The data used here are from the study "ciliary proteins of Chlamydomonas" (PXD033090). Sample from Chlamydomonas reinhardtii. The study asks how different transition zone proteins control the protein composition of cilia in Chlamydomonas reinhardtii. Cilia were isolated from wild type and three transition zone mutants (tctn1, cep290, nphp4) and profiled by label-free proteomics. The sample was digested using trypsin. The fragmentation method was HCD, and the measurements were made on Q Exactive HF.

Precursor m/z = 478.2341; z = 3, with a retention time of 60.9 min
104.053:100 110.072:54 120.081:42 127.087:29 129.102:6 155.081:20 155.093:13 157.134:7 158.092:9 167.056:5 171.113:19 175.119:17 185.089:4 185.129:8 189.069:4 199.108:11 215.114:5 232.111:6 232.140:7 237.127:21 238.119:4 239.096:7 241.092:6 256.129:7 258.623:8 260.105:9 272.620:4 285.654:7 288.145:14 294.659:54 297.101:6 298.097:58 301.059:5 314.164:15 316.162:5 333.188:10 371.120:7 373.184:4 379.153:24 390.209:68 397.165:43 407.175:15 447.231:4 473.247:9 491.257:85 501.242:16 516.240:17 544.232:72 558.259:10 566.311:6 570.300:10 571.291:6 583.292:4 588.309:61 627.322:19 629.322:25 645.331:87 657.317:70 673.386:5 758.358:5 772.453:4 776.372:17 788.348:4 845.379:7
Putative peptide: HC[+57.0215]VFLMGPTGTGR, confident
Mods: carbamidomethylation on C2
Precursor error: +3.7 ppm
Share of listed intensity explained: 88%
Backbone bonds with an ion: 11 of 12
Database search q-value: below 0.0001
Precursor neutral mass: 1431.680 Da
Order taken from the database: H1-C2
Annotation: immonium M = 104.05 | y7 = 645.33 | y5 = 491.26 | b4 = 544.23 | b5 = 657.32 | y4 = 390.21 | y6 = 588.31 | b2 = 298.10 | immonium H = 110.07 | y6^2+ = 294.66 | b3 = 397.17 | immonium F = 120.08 | GP-CO internal = 127.09 | a5 = 629.32 | b3-H2O = 379.15 | y5-H2O^2+ = 237.13 | GP internal = 155.08 | PT-CO internal = 171.11 | y7-H2O = 627.32 | y8 = 776.37 | a4 = 516.24 | y1 = 175.12 | y7-H2O^2+ = 314.16 | C[+57.0215]VF internal = 407.18 | PT internal = 199.11 | y3 = 333.19 | y6-H2O = 570.30 | C[+57.0215]V internal = 260.11 | y5-H2O = 473.25 | y1-NH3 = 158.09 | y2 = 232.14 | y6-H2O^2+ = 285.65 | b7 = 845.38 | GPT internal = 256.13 | C[+57.0215]V-CO internal = 232.11 | y8-H2O = 758.36 | y3-NH3 = 316.16 | y2-NH3 = 215.11 | y4-NH3 = 373.18 | GPT-H2O internal = 238.12 | b4^2+ = 272.62 | MG internal = 189.07